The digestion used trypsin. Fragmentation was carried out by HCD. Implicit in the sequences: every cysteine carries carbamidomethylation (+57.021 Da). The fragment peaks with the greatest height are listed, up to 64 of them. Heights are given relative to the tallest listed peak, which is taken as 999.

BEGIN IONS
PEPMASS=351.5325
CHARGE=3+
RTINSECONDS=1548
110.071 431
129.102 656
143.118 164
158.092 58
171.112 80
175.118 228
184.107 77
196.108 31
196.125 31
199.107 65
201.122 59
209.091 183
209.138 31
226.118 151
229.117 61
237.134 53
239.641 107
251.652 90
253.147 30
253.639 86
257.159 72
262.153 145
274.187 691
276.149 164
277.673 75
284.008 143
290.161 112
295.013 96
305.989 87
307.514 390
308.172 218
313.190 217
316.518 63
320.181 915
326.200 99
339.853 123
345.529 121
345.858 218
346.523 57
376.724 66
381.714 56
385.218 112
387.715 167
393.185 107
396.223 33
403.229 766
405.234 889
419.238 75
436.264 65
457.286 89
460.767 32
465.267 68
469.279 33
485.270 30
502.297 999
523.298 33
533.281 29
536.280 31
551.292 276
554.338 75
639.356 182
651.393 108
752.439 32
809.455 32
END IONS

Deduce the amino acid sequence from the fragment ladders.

Given a precursor m/z of 351.5325 and a charge of 3+, the neutral mass equals 1051.576 Da.

Reading from the C-terminal end, the y series starts at water plus a proton (19.018):
y1 175.118: +156.100 = R
y2 274.187: +99.069 = V
y3 403.229: +129.042 = E
y4 502.297: +99.068 = V
y5 639.356: +137.059 = H
y6 752.439: +113.083 = L/I
y7 809.455: +57.016 = G
Last y -> MH+ (whole peptide): 243.13 = a gap consistent with D + K, or R + S

These singly charged ions give only part of the sequence: [243.13 Da]GLHVEVR. Mass does not tell L from I, so L stands for either.

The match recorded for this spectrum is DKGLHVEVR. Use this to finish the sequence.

The gap of 243.13 is DK, calculated 243.122.
The peptide's calculated mass is 1051.577 Da.

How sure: 0.99
Peaks accounted for:
  110.071 immonium H
  143.118 internal GL-CO
  158.092 y1-NH3
  171.112 internal GL
  175.118 y1
  199.107 b4-NH3++
  201.122 internal VE-CO
  209.138 internal HV-CO
  226.118 b2-H2O
  229.117 internal VE
  237.134 internal HV
  251.652 y4++
  257.159 y2-NH3
  274.187 y2
  276.149 b5++
  308.172 internal GLH
  313.190 y8+++
  320.181 y5++
  345.529 parent-H2O+++
  345.858 parent-NH3+++
  376.724 y6++
  385.218 y3-H2O
  396.223 b4-H2O
  403.229 y3
  405.234 y7++
  436.264 internal KGLH
  460.767 y8-NH3++
  469.279 y8++
  485.270 y4-NH3
  502.297 y4
  523.298 a5
  533.281 b5-H2O
  551.292 b5
  639.356 y5
  752.439 y6
  809.455 y7